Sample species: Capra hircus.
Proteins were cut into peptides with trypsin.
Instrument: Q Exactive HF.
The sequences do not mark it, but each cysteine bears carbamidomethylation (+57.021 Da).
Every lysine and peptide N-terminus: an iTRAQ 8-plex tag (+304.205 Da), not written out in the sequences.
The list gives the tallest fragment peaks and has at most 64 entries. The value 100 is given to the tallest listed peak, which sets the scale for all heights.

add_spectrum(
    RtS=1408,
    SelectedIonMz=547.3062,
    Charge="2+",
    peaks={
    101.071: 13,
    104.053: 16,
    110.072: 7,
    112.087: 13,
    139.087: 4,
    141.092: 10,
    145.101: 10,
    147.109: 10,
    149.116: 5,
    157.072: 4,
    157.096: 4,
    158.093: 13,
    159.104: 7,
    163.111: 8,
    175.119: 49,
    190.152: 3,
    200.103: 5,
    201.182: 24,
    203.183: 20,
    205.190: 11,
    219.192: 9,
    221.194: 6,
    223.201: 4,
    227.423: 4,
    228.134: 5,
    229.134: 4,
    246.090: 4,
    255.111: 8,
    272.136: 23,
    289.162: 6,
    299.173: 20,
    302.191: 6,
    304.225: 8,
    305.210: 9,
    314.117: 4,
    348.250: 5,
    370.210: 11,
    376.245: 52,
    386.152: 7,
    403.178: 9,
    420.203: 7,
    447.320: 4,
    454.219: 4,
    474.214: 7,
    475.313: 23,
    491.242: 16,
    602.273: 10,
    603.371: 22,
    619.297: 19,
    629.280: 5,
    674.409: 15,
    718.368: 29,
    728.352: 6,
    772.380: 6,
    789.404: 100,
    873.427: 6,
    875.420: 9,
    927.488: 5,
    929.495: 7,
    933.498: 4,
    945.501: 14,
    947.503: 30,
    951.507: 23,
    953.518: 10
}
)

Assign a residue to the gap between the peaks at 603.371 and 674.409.
With a residue mass of 71.037, alanine (A) matches the gap of 71.038.

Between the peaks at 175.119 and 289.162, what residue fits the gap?
Gap of 114.043 observed, consistent with residue mass 114.043 for asparagine (N).

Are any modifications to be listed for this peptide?
No reportable modification.

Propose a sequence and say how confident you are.
1) AVQAMNR: very high

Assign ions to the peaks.
101.071 -> Q immonium, 104.053 -> M immonium, 112.087 -> R-NH3 immonium, 158.093 -> y1-NH3, 175.119 -> y1, 272.136 -> y2-NH3, 289.162 -> y2, 299.173 -> int. VQA, 305.210 -> cleaved tag, 348.250 -> a1, 376.245 -> b1, 403.178 -> y3-NH3, 420.203 -> y3, 447.320 -> a2, 474.214 -> y4-NH3, 475.313 -> b2, 491.242 -> y4, 602.273 -> y5-NH3, 603.371 -> b3, 619.297 -> y5, 674.409 -> b4, 718.368 -> y6

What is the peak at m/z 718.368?
That peak, m/z 718.368, is y6: the last 6 residues (VQAMNR), charge 1+.

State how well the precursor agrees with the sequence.
The m/z should be 547.3081 in theory, so the error is -3.5 ppm.

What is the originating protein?
Guanylate kinase-like domain-containing protein (A0A8C2P270), residues 235 to 241 (shared; other genes: 7).

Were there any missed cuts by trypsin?
The peptide contains none.